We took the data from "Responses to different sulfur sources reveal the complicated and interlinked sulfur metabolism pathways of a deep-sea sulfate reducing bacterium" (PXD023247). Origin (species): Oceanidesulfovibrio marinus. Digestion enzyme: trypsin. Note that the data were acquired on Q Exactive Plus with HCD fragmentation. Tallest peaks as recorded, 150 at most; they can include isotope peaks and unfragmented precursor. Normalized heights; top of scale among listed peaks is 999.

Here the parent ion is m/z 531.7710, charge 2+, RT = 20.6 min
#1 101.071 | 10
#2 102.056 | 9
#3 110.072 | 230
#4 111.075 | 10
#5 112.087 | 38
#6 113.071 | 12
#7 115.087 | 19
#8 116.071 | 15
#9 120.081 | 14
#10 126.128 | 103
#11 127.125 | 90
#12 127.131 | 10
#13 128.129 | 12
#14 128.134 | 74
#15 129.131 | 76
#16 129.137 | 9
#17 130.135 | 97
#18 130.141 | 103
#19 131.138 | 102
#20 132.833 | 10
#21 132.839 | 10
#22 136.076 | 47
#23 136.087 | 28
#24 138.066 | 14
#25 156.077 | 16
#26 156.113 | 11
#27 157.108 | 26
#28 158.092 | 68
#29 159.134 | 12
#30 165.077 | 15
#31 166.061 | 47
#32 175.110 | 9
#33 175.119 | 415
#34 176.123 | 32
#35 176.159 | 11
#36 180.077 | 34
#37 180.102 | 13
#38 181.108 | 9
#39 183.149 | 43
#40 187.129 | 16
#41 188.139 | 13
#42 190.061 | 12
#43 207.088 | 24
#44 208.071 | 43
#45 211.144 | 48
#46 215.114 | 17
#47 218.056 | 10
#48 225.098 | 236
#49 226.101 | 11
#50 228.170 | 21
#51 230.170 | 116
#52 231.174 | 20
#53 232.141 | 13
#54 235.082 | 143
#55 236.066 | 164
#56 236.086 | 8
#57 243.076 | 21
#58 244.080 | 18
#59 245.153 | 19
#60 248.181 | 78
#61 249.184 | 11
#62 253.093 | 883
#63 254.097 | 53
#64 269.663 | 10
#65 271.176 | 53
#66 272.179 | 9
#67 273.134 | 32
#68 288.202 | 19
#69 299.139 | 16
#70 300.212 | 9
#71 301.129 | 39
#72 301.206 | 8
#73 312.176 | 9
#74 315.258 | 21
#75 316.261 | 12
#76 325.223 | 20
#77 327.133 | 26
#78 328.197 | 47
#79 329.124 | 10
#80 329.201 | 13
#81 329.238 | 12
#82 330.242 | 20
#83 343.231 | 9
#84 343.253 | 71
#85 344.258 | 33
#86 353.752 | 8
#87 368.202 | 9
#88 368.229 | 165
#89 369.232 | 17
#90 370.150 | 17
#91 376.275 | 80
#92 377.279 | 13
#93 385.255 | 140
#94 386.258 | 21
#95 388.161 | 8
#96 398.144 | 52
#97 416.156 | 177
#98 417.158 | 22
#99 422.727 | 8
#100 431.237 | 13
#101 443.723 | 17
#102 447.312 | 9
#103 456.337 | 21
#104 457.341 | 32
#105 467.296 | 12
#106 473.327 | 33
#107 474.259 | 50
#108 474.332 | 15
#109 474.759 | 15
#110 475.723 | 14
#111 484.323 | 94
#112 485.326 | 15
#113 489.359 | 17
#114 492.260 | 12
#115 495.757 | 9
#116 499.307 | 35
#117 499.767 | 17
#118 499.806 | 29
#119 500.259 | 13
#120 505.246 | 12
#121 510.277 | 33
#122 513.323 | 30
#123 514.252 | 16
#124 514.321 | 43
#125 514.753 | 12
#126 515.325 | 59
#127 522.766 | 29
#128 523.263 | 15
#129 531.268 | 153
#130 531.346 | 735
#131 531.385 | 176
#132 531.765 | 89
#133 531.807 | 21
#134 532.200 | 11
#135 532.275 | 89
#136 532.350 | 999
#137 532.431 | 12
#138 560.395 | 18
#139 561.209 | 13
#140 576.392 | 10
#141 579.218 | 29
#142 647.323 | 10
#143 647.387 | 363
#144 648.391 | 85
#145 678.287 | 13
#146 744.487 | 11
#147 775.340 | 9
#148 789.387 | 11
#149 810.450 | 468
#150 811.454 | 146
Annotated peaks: 175.119: y_1 +R | 288.202: y_2 +L | 385.255: y_3 +P | 484.323: y_4 +V | 647.387: y_5 +Y | 810.450: y_6 +Y | 474.259: y_7 2+ +H | 253.093: b_2 +DH | 416.156: b_3 +Y | 579.218: b_4 +Y | 678.287: b_5 +V | 775.340: b_6 +P | 157.108: y_1-H2O | 158.092: y_1-NH3 | 271.176: y_2-NH3 | 368.229: y_3-NH3 | 467.296: y_4-NH3 | 235.082: b_2-H2O | 398.144: b_3-H2O | 561.209: b_4-H2O | 225.098: a_2 | 388.161: a_3 | 522.766: prec-H2O 2+ | 183.149: int(PL-CO) | 211.144: int(PL) | 273.134: int(HY-CO) | 299.139: int(YY-CO) | 301.129: int(HY) | 327.133: int(YY) | 110.072: imm(H) | 112.087: imm(R-NH3) | 136.076: imm(Y) | 126.128: reporter ion | 127.125: reporter ion | 127.131: reporter ion | 128.129: reporter ion | 128.134: reporter ion | 129.131: reporter ion | 129.137: reporter ion | 130.135: reporter ion | 130.141: reporter ion | 131.138: reporter ion | 111.075: imm(H) iso1 | 176.123: y_1 iso1 | 226.101: a_2 iso1 | 236.086: b_2-H2O iso1 | 254.097: b_2 iso1 | 272.179: y_2-NH3 iso1 | 369.232: y_3-NH3 iso1 | 386.258: y_3 iso1 | 417.158: b_3 iso1 | 474.759: y_7 2+ iso1 | 485.326: y_4 iso1 | 523.263: prec-H2O 2+ iso1 | 648.391: y_5 iso1 | 811.454: y_6 iso1
Call: DHYYVPLR
Posterior probability: 99%
Mods: none
Mass error: -1.9 ppm
Backbone bonds with an ion: 7 of 7
Neutral mass: 1061.527 Da
Residues the ladder does not order: none